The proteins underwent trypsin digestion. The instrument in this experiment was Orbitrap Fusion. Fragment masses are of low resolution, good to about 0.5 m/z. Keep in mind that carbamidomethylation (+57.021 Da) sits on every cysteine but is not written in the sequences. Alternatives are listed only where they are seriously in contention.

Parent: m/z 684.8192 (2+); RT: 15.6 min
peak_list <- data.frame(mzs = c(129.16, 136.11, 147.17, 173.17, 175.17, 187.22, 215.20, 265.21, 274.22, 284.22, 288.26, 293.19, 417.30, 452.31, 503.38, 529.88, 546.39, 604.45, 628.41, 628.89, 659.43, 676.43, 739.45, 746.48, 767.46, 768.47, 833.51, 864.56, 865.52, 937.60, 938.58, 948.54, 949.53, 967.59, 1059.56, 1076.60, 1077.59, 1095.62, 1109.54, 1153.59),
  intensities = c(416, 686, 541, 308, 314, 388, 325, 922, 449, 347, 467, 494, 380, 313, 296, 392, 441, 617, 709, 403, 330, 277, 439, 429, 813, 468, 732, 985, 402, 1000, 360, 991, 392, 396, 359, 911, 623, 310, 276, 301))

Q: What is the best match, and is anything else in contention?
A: YEQDSSLEEIR
Match probability: 0.99

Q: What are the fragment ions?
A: 175.17 is y1 | 288.26 is y2 | 417.30 is y3 | 546.39 is y4 | 659.43 is y5 | 746.48 is y6 | 833.51 is y7 | 948.54 is y8 | 1076.60 is y9 | 293.19 is b2 | 265.21 is a2 | 949.53 is y8 13C | 1077.59 is y9 13C

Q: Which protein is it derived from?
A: Arginine--tRNA ligase (argS, A9A493), residues 208 to 218.